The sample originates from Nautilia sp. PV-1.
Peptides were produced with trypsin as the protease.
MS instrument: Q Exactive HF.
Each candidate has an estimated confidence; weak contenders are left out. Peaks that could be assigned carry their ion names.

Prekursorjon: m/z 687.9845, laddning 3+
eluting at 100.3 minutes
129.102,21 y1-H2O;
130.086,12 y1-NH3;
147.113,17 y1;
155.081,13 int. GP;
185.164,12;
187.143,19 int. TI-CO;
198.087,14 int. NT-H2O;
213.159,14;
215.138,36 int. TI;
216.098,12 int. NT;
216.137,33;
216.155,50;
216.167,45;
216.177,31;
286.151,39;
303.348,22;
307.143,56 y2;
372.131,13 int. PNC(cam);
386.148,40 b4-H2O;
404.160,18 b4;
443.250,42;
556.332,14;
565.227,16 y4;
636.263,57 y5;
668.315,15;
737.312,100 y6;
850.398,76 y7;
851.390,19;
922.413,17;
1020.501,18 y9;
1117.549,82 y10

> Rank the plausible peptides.
GMNTIGPNC(cam)PGIITAEEC(cam)K (confidence 99%)